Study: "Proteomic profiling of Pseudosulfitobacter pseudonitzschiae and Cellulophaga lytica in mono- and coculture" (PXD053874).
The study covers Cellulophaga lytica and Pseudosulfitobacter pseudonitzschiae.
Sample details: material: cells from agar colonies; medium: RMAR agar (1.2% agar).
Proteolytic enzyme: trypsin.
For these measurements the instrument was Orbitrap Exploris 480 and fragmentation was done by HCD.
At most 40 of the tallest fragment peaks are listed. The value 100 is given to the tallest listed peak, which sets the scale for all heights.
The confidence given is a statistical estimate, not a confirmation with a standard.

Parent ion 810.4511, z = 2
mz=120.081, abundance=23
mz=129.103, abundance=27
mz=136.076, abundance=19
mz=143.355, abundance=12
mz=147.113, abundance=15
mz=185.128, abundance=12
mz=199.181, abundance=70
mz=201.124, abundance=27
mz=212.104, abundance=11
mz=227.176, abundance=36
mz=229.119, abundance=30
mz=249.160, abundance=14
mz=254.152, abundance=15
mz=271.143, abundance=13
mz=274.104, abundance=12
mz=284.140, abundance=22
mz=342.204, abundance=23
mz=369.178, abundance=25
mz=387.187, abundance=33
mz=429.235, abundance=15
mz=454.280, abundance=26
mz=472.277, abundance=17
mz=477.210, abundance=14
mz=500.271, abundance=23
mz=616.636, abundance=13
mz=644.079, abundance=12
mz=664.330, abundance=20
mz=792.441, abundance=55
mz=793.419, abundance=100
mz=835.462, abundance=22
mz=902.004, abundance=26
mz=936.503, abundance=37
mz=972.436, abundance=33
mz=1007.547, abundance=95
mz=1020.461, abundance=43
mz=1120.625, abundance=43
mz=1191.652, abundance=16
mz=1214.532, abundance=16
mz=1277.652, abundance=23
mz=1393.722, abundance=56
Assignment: IIDSAIATFDELIAK
Assignment confidence: almost certain
Lower-ranked matches: none
Molecular formula: C74H122N16O24; Theoretical neutral mass: 1618.8818 Da; Backbone bonds with an ion: 8 of 14; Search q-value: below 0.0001; Protein: Uncharacterized protein (Celly_0510, F0RA16); Taxon: Cellulophaga lytica
Ion assignments: 120.081 [immonium F], 129.103 [y1-H2O], 147.113 [y1], 185.128 [internal-AI], 199.181 [a2], 201.124 [y2-NH3], 227.176 [b2], 229.119 [internal-ID], 274.104 [internal-DSA], 342.204 [b3], 387.187 [internal-IDSA], 429.235 [b4], 472.277 [a5], 500.271 [b5], 835.462 [y7], 936.503 [y8], 1007.547 [y9], 1120.625 [y10], 1191.652 [y11], 1393.722 [y13]